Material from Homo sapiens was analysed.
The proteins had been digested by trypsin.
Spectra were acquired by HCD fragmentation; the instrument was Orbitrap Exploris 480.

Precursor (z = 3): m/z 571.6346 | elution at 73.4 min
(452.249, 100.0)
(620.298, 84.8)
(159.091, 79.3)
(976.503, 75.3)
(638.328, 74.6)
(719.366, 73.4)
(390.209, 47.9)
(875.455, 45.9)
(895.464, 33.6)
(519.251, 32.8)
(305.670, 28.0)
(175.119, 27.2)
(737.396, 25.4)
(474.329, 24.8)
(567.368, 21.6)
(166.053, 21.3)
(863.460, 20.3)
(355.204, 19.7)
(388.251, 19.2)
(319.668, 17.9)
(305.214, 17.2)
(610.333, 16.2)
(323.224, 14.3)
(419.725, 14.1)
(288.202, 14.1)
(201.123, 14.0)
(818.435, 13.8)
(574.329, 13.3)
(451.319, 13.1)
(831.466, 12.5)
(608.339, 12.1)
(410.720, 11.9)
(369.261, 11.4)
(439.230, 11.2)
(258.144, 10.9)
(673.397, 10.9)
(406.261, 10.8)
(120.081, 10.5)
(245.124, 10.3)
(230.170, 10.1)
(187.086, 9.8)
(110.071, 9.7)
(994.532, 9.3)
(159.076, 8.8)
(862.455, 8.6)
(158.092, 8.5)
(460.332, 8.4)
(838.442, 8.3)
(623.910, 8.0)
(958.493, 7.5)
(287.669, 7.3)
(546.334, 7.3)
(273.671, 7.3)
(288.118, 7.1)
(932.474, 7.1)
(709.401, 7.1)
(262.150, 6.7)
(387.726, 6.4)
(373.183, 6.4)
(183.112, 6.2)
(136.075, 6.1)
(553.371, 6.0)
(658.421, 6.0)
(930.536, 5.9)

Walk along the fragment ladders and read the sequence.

Precursor: m/z 571.6346; charge: 3+; neutral mass: 1711.882 Da.

From a start of water plus a proton (19.018), the y ions read from the C-terminal end:
y1 175.119: +156.101 = R
y2 262.150: +87.031 = S
y? 390.209: +128.059 = a gap, perhaps Q, or A + G
y? 519.251: +129.042 = tentatively E
y? 620.298: +101.047 = T
y? 719.366: +99.068 = V
y? 818.435: +99.069 = V
y? 875.455: +57.020 = G
y? 976.503: +101.048 = T
From the last y ion up to MH+: 736.39 = a stretch of undetermined residues

Start at 1.007 (a proton) and follow the b series from the N-terminus:
b1 452.249: +451.242 = M(+15.99) with the terminal +304.21
b2 638.328: +186.079 = W
b3 737.396: +99.068 = V
b4 838.442: +101.046 = T
b5 895.464: +57.022 = G
b6 994.532: +99.068 = V

The steps fix (tmtpro)-M(ox)WVTGVVT[129.042][128.059]SR, where a mass stands for residues that they leave open.

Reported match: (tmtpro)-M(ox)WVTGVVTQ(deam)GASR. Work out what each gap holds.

129.042 Da is Q(deam), whose residues add up to 129.043.
128.059 Da is GA, whose residues add up to 128.059.
Calculated mass 1711.889 Da; observed 1711.882 Da.

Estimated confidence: high
What each peak is:
mz,ion
158.092,y1-NH3
159.076,internal-TG
159.091,immonium W
175.119,y1
183.112,internal-VT-H2O
201.123,internal-VT
245.124,y2-NH3
258.144,internal-VTG
262.150,y2
288.118,internal-TQ(deam)G
305.214,tag ion
373.183,y4-NH3
390.209,y4
452.249,b1
519.251,y5
574.329,b2-CH4SO
610.333,a2
620.298,y6
638.328,b2
673.397,b3-CH4SO
709.401,a3
719.366,y7
737.396,b3
818.435,y8
831.466,b5-CH4SO
838.442,b4
875.455,y9
895.464,b5
930.536,b6-CH4SO
958.493,y10-H2O
976.503,y10
994.532,b6